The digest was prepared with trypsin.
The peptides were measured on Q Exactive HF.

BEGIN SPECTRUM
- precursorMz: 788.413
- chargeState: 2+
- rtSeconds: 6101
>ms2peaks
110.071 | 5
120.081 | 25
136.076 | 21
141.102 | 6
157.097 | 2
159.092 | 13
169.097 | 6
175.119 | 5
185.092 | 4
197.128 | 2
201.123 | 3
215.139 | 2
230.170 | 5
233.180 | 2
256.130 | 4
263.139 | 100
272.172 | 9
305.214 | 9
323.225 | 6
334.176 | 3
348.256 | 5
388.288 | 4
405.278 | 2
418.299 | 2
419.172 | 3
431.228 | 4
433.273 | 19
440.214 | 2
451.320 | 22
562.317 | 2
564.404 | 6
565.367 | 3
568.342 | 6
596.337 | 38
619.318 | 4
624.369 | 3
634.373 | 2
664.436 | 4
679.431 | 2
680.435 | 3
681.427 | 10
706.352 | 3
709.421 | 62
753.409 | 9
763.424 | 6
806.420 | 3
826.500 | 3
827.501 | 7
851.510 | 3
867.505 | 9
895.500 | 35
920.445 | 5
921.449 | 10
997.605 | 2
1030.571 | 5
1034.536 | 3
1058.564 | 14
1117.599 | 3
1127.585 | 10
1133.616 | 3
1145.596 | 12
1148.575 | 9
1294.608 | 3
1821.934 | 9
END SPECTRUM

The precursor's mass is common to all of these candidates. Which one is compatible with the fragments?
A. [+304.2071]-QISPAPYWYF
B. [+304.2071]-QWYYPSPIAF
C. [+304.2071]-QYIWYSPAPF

Selected: C, [+304.2071]-QYIWYSPAPF.

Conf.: 0.99
Labelled peaks:
263.139,y2
709.421,b3
596.337,b2
895.500,b4
120.081,imm F
136.076,imm Y
433.273,b1
1058.564,b5
159.092,imm W
1145.596,b6
681.427,a3
1127.585,b6-H2O
305.214,whole tag
867.505,a4
568.342,a2
141.102,int(PA-CO)
169.097,int(PA)
1030.571,a5
185.092,int(SP)
256.130,int(SPA)
431.228,y4
1117.599,a6
334.176,y3
157.097,int(SP-CO)
405.278,a1